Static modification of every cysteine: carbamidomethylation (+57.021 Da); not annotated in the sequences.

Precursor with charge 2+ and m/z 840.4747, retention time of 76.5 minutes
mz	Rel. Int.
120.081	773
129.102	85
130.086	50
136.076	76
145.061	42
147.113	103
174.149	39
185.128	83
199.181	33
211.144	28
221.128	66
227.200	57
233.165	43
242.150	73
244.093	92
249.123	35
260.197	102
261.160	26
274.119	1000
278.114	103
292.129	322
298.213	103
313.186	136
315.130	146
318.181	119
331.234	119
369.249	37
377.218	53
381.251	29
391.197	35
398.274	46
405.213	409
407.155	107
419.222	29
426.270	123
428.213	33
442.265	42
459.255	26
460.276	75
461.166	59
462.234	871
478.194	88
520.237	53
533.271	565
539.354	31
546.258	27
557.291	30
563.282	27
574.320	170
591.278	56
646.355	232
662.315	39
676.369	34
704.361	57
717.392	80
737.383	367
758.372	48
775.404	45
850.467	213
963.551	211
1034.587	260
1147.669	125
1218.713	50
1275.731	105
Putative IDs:
#1 (carb)-TFLGALALIYNEALK 0.99
Chemical formula: C79H126N18O22; Monoisotopic mass: 1678.9294 Da; Intensity explained: 89%; Source protein: Protein S100-A6 (S100A6, P06703); Observed mass: 1678.935 Da
What each peak is: 274.119 [b_2-18]; 462.234 [b_4]; 120.081 [immonium F]; 533.271 [b_5]; 405.213 [b_3]; 737.383 [y_6]; 292.129 [b_2]; 1034.587 [y_9]; 646.355 [b_6]; 850.467 [y_7]; 963.551 [y_8]; 574.320 [y_5]; 315.130 [int(NEA)]; 313.186 [int(GALA)]; 1147.669 [y_10]; 331.234 [y_3]; 318.181 [int(FLG)]; 407.155 [int(YNE)]; 1275.731 [y_12]; 147.113 [y_1]; 298.213 [int(LAL)]; 278.114 [int(YN)]; 260.197 [y_2]; 244.093 [int(NE)]; 478.194 [int(YNEA)]; 129.102 [y_1-18]; 185.128 [int(AL)]; 717.392 [b_7]; 136.076 [immonium Y]; 460.276 [y_4]; 242.150 [int(LGA)]; 377.218 [a_3]; 520.237 [int(IYNE)]; 1218.713 [y_11]; 130.086 [y_1-17]; 233.165 [int(FL-28)]; 145.061 [b_1]; 442.265 [y_4-18]; 369.249 [int(ALAL)]; 391.197 [int(IYN)]; 428.213 [int(NEAL)]; 557.291 [y_5-17]; 261.160 [int(FL)]

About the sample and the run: The sample derives from Homo sapiens. Sample conditions: clinical group: histologically normal; time: adult; material: lung; extract: basic reversed-phase peptide fractionation; method: basic reversed-phase fractionation, LTQ Orbitrap Velos; fraction: 01. Peptides were fragmented with HCD.